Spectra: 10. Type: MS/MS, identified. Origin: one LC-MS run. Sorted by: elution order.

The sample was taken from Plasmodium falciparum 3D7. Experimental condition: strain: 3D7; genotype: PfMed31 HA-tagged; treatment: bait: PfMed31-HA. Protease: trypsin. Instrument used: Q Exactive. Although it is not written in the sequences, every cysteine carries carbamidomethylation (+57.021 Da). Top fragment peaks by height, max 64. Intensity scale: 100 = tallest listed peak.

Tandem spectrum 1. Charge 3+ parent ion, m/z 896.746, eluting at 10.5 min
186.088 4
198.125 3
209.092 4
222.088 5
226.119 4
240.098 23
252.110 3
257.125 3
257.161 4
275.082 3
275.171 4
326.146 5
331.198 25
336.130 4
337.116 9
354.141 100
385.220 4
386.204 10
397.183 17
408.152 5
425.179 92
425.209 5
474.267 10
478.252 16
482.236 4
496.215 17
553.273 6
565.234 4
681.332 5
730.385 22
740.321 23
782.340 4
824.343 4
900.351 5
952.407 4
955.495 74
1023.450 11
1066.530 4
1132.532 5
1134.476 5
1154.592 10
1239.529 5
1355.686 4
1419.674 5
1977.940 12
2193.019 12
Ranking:
1) (pyro)-QQNAASQANQMNHQAQPQGAQAQQK (prob. 90%)
PTMs: cyclisation to pyroglutamate on the N-terminus
Calculated mass: 2687.2219 Da
Protein's organism: Plasmodium falciparum
Observed mass: 2687.216 Da
Residues whose order the peaks leave open: Q1-Q2, S6-Q7, N9-Q14, A15-Q16, P17-Q18, G19-Q21, A22-Q23, Q24-K25
Identified fragments: 186.088 -> internal NA | 198.125 -> internal QP-CO | 222.088 -> b2-H2O | 226.119 -> internal QP | 240.098 -> b2 | 252.110 -> internal NH | 257.125 -> internal QQ | 257.161 -> y2-H2O | 275.171 -> y2 | 326.146 -> a3 | 336.130 -> b3-H2O | 337.116 -> b3-NH3 | 354.141 -> b3 | 385.220 -> y3-H2O | 386.204 -> y3-NH3 | 397.183 -> a4 | 408.152 -> b4-NH3 | 425.179 -> b4 | 474.267 -> y4 | 478.252 -> y9^2 | 482.236 -> internal PQGAQ | 496.215 -> b5 | 553.273 -> internal PQGAQA | 565.234 -> b6-H2O | 730.385 -> y7 | 782.340 -> b8 | 955.495 -> y9 | 1066.530 -> y10-NH3 | 1132.532 -> y21^2 | 1154.592 -> y11 | 1977.940 -> y18 | 2193.019 -> y20

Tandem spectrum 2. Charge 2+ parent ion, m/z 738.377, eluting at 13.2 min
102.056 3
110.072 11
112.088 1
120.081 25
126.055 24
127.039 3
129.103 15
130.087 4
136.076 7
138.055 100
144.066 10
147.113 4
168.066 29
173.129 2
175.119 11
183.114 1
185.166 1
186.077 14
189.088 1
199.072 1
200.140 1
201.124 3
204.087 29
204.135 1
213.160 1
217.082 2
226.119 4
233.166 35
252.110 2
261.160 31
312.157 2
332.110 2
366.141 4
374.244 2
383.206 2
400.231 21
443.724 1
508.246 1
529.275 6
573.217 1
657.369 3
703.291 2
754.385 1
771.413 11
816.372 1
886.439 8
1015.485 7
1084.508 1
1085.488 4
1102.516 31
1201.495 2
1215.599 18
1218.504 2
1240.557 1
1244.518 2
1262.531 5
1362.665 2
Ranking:
1) LFISEDNKEPQR (prob. 99%)
PTMs: none
Calculated mass: 1474.7416 Da
Protein's organism: Plasmodium falciparum
Observed mass: 1474.739 Da
Residues whose order the peaks leave open: P10-Q11
Identified fragments: 102.056 -> imm E | 112.088 -> imm R-NH3 | 120.081 -> imm F | 173.129 -> internal IS-CO | 175.119 -> y1 | 183.114 -> internal IS-H2O | 189.088 -> internal SE-CO | 199.072 -> internal SE-H2O | 201.124 -> internal IS | 217.082 -> internal SE | 226.119 -> internal PQ | 233.166 -> a2 | 261.160 -> b2 | 332.110 -> internal SED | 374.244 -> b3 | 383.206 -> y3-NH3 | 400.231 -> y3 | 443.724 -> y7^2 | 508.246 -> y8^2 | 529.275 -> y4 | 657.369 -> y5 | 754.385 -> y6-NH3 | 771.413 -> y6 | 886.439 -> y7 | 1015.485 -> y8 | 1084.508 -> y9-H2O | 1085.488 -> y9-NH3 | 1102.516 -> y9 | 1215.599 -> y10 | 1362.665 -> y11

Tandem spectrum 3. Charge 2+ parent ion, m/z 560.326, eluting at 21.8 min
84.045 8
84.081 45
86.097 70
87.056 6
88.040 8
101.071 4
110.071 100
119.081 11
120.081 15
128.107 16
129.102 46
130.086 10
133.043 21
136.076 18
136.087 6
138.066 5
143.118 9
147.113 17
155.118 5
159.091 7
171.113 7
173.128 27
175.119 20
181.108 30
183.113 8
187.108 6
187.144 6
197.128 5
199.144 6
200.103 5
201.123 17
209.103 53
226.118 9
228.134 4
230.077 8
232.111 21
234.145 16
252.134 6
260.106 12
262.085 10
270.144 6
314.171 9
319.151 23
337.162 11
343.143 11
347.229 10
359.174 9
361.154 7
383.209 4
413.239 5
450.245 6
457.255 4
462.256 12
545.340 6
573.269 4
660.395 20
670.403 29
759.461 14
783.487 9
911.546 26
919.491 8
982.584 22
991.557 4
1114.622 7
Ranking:
1) HAQIPVWIR (prob. 99%)
PTMs: none
Calculated mass: 1118.6349 Da
Protein's organism: Plasmodium falciparum
Observed mass: 1118.637 Da
Residues whose order the peaks leave open: P5-I8
Identified fragments: 84.045 -> imm Q-NH3 | 86.097 -> imm L/I | 101.071 -> imm Q | 110.071 -> imm H | 159.091 -> imm W | 175.119 -> y1 | 181.108 -> a2 | 197.128 -> internal PV | 200.103 -> internal AQ | 209.103 -> b2 | 319.151 -> b3-H2O | 337.162 -> b3 | 383.209 -> internal PVW | 450.245 -> b4 | 457.255 -> y3-NH3 | 670.403 -> y5 | 783.487 -> y6 | 911.546 -> y7 | 982.584 -> y8
Likely also present: VTCVVVDISK, 2+, precursor 560.31. Ions: 147.113 -> y1 | 201.123 -> b2 | 234.145 -> y2 | 347.229 -> y3 | 361.154 -> b3 | 462.256 -> y4 | 660.395 -> y6 | 759.461 -> y7 | 919.491 -> y8

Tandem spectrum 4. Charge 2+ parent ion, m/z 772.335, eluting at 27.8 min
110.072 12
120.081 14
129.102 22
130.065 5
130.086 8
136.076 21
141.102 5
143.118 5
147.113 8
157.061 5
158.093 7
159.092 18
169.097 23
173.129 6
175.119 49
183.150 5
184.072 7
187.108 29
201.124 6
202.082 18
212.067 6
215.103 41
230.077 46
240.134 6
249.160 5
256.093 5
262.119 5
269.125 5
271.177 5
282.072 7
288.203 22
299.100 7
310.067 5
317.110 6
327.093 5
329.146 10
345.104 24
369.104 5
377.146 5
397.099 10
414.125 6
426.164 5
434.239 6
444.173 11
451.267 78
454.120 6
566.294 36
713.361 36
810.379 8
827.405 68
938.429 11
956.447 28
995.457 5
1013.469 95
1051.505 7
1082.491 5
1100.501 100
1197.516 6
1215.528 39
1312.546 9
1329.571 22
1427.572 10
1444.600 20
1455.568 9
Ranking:
1) VDNDSGENFDYLR (prob. 99%)
PTMs: none
Calculated mass: 1542.6587 Da
Protein's organism: Plasmodium falciparum
Observed mass: 1542.655 Da
Residues whose order the peaks leave open: none
Identified fragments: 120.081 -> imm F | 136.076 -> imm Y | 158.093 -> y1-NH3 | 175.119 -> y1 | 187.108 -> a2 | 202.082 -> internal DN-CO | 215.103 -> b2 | 230.077 -> internal DN | 262.119 -> internal NF | 271.177 -> y2-NH3 | 288.203 -> y2 | 299.100 -> internal NDS-H2O | 317.110 -> internal NDS | 329.146 -> b3 | 345.104 -> internal DND | 377.146 -> internal NFD | 426.164 -> b4-H2O | 434.239 -> y3-NH3 | 444.173 -> b4 | 451.267 -> y3 | 566.294 -> y4 | 713.361 -> y5 | 810.379 -> y6-NH3 | 827.405 -> y6 | 938.429 -> y7-H2O | 956.447 -> y7 | 995.457 -> y8-H2O | 1013.469 -> y8 | 1082.491 -> y9-H2O | 1100.501 -> y9 | 1197.516 -> y10-H2O | 1215.528 -> y10 | 1312.546 -> y11-NH3 | 1329.571 -> y11 | 1427.572 -> y12-NH3 | 1444.600 -> y12

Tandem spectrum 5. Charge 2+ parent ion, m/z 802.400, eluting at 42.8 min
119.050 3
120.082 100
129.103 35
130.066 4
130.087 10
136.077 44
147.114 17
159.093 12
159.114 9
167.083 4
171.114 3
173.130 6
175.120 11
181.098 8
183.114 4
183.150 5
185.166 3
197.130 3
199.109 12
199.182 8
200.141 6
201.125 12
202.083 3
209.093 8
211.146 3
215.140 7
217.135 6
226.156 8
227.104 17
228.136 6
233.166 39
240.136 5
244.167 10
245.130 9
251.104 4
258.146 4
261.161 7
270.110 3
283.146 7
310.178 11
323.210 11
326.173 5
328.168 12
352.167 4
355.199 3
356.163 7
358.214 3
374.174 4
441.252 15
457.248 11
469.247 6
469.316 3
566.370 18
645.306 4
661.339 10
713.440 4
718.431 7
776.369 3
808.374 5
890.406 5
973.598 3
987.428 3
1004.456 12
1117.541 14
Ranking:
1) EPFIINNDGFFYK (prob. 90%)
PTMs: none
Calculated mass: 1602.7718 Da
Protein's organism: Plasmodium falciparum
Observed mass: 1602.785 Da
Residues whose order the peaks leave open: E1-P2, G9-F10
Identified fragments: 120.082 -> imm F | 129.103 -> y1-H2O | 130.087 -> y1-NH3 | 136.077 -> imm Y | 147.114 -> y1 | 199.109 -> a2 | 200.141 -> internal IN-CO | 209.093 -> b2-H2O | 217.135 -> internal PF-CO | 227.104 -> b2 | 228.136 -> internal IN | 233.166 -> internal FI-CO | 245.130 -> internal PF | 261.161 -> internal FI | 310.178 -> y2 | 352.167 -> internal GFF | 356.163 -> b3-H2O | 358.214 -> internal PFI | 374.174 -> b3 | 457.248 -> y3 | 469.247 -> b4-H2O | 661.339 -> y5 | 776.369 -> y6 | 890.406 -> y7 | 987.428 -> y8-NH3 | 1004.456 -> y8 | 1117.541 -> y9

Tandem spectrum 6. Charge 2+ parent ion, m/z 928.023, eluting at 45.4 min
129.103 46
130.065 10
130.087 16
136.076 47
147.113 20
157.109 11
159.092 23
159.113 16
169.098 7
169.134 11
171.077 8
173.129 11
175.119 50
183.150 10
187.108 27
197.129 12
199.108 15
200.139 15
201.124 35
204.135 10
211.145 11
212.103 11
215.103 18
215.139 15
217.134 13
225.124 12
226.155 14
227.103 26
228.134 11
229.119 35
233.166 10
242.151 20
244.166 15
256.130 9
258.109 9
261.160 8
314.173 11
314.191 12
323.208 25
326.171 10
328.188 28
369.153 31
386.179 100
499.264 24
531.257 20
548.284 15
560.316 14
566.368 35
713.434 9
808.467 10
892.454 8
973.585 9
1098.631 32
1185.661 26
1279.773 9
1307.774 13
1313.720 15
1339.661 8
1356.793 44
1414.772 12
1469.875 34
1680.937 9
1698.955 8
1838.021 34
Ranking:
1) RNDIPVIVSSLLPFER (prob. 90%)
PTMs: none
Calculated mass: 1854.0363 Da
Protein's organism: Plasmodium falciparum
Observed mass: 1854.031 Da
Residues whose order the peaks leave open: N2-D3, P5-I7, V8-L12, P13-E15
Identified fragments: 157.109 -> y1-H2O | 175.119 -> y1 | 326.171 -> internal DIP | 369.153 -> b3-NH3 | 386.179 -> b3 | 499.264 -> b4 | 531.257 -> y4-NH3 | 548.284 -> y4 | 808.467 -> b7 | 1279.773 -> a12 | 1307.774 -> b12 | 1356.793 -> y12 | 1469.875 -> y13 | 1680.937 -> b15 | 1698.955 -> y15

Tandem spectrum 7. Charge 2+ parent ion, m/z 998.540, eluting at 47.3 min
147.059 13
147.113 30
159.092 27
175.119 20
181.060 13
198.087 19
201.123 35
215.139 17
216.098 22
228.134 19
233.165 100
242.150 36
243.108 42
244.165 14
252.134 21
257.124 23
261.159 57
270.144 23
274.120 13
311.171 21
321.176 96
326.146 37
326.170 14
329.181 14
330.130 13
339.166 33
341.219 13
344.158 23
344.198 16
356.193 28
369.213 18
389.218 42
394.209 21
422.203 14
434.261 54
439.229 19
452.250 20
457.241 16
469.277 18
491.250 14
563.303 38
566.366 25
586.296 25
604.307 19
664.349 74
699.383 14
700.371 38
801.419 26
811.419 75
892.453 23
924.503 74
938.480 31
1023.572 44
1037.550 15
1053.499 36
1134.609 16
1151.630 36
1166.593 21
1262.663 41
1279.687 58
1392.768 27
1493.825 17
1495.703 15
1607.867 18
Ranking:
1) FLQNTIQQVLFTEISSK (prob. 99%)
PTMs: none
Calculated mass: 1995.0677 Da
Protein's organism: Plasmodium falciparum
Observed mass: 1995.065 Da
Residues whose order the peaks leave open: F1-L2
Identified fragments: 147.113 -> y1 | 198.087 -> internal NT-H2O | 201.123 -> internal IS | 215.139 -> internal TI | 216.098 -> internal NT | 228.134 -> internal QV | 233.165 -> a2 | 242.150 -> internal LQ | 243.108 -> internal QN | 257.124 -> internal QQ | 261.159 -> b2 | 311.171 -> internal NTI-H2O | 321.176 -> y3 | 326.146 -> internal QNT-H2O | 329.181 -> internal NTI | 341.219 -> internal QVL | 344.158 -> internal QNT | 356.193 -> internal LQN | 389.218 -> b3 | 434.261 -> y4 | 457.241 -> internal LQNT | 469.277 -> internal IQQV | 491.250 -> internal LFTE | 563.303 -> y5 | 586.296 -> b5-H2O | 604.307 -> b5 | 664.349 -> y6 | 699.383 -> b6-H2O | 700.371 -> b6-NH3 | 811.419 -> y7 | 924.503 -> y8 | 1023.572 -> y9 | 1134.609 -> y10-NH3 | 1151.630 -> y10 | 1262.663 -> y11-NH3 | 1279.687 -> y11 | 1392.768 -> y12 | 1493.825 -> y13 | 1607.867 -> y14

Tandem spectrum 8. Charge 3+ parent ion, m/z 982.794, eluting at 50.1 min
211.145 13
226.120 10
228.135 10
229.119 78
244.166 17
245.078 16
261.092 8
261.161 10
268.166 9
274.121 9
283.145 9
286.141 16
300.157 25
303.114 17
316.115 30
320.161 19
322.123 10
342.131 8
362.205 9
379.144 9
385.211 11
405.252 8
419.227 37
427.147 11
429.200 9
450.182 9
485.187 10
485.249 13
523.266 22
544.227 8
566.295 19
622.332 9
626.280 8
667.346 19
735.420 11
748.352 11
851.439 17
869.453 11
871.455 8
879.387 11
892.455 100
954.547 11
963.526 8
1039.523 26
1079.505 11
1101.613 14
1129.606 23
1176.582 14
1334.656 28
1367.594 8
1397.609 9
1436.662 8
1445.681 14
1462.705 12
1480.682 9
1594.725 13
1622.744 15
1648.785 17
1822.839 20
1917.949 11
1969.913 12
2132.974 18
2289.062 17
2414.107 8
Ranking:
1) GFCQFIM(ox)EPILNLCQSIMNDDKEK (prob. 90%)
PTMs: oxidation on M7
Calculated mass: 2945.3432 Da
Protein's organism: Plasmodium falciparum
Observed mass: 2945.360 Da
Residues whose order the peaks leave open: G1-E8, P9-L11, C14-Q15, S16-I17, N19-K24
Identified fragments: 748.352 -> y6 | 879.387 -> y7 | 1079.505 -> y9 | 1367.594 -> y11 | 1436.662 -> y23-NH3^2 | 1480.682 -> y12 | 1594.725 -> y13 | 1917.949 -> y16

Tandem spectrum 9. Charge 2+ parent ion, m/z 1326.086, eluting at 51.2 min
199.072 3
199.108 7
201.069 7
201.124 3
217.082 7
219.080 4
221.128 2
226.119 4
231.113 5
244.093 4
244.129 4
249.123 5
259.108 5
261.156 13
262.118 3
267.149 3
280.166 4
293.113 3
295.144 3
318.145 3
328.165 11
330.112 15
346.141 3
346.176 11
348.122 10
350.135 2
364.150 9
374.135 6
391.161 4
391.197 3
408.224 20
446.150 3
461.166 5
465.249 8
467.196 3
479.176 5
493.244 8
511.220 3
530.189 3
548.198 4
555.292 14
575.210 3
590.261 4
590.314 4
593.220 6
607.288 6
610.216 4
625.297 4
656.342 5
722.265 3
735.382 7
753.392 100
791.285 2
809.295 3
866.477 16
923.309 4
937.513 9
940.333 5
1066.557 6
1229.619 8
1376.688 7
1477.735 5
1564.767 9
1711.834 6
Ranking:
1) MSEFDSNEFSTFYEALPTFFNK (prob. 99%)
PTMs: none
Calculated mass: 2650.1574 Da
Protein's organism: Plasmodium falciparum
Observed mass: 2650.157 Da
Residues whose order the peaks leave open: M1-S2, F4-D5, S6-E8, N21-K22
Identified fragments: 199.072 -> internal SE-H2O | 199.108 -> internal PT | 201.069 -> b2-H2O | 217.082 -> internal SE | 219.080 -> b2 | 221.128 -> internal TF-CO | 231.113 -> internal TF-H2O | 244.093 -> internal NE | 244.129 -> y2-NH3 | 249.123 -> internal TF | 261.156 -> y2 | 262.118 -> internal FN | 267.149 -> internal FF-CO | 293.113 -> internal YE | 295.144 -> internal FF | 328.165 -> internal PTF-H2O | 330.112 -> b3-H2O | 346.141 -> internal SEF-H2O | 346.176 -> internal PTF | 348.122 -> b3 | 350.135 -> internal FDS | 364.150 -> internal SEF | 391.161 -> internal NEF | 391.197 -> y3-NH3 | 408.224 -> y3 | 446.150 -> internal DSNE | 479.176 -> internal SEFD | 493.244 -> internal PTFF | 511.220 -> internal FYEA | 555.292 -> y4 | 607.288 -> internal PTFFN | 610.216 -> b5 | 656.342 -> y5 | 735.382 -> y6-H2O | 753.392 -> y6 | 866.477 -> y7 | 923.309 -> b8-NH3 | 937.513 -> y8 | 940.333 -> b8 | 1066.557 -> y9 | 1229.619 -> y10 | 1376.688 -> y11 | 1477.735 -> y12 | 1564.767 -> y13 | 1711.834 -> y14

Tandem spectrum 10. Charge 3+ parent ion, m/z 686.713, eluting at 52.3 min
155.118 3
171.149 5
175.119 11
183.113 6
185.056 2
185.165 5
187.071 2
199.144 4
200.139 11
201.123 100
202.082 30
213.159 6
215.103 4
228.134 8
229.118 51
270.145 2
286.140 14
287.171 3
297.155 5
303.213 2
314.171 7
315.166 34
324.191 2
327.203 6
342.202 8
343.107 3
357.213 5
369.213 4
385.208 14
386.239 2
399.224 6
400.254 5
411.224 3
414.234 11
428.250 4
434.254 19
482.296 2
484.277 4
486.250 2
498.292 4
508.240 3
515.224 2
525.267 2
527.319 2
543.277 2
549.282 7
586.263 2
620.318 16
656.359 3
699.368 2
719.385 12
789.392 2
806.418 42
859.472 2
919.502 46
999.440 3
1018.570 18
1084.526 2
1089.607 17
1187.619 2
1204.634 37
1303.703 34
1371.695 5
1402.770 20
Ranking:
1) DLLSNIVVDAVLSVADMKR (prob. 99%)
PTMs: none
Calculated mass: 2057.1191 Da
Protein's organism: Plasmodium falciparum
Observed mass: 2057.117 Da
Residues whose order the peaks leave open: D1-L2, S4-N5
Identified fragments: 171.149 -> internal VV-CO | 175.119 -> y1 | 185.165 -> internal IV-CO | 187.071 -> internal DA | 199.144 -> internal VV | 200.139 -> internal NI-CO | 201.123 -> a2 | 202.082 -> internal SN | 213.159 -> internal IV | 215.103 -> internal VD | 228.134 -> internal NI | 229.118 -> b2 | 286.140 -> internal VDA | 297.155 -> internal LSN-H2O | 303.213 -> y2 | 314.171 -> internal VVD | 315.166 -> internal LSN | 324.191 -> b3-H2O | 327.203 -> internal NIV | 342.202 -> b3 | 385.208 -> internal VVDA | 399.224 -> internal DAVL | 411.224 -> b4-H2O | 414.234 -> internal SNIV | 428.250 -> internal LLSN | 434.254 -> y3 | 525.267 -> b5-H2O | 543.277 -> b5 | 549.282 -> y4 | 620.318 -> y5 | 656.359 -> b6 | 719.385 -> y6 | 789.392 -> y7-NH3 | 806.418 -> y7 | 919.502 -> y8 | 1018.570 -> y9 | 1089.607 -> y10 | 1204.634 -> y11 | 1303.703 -> y12 | 1402.770 -> y13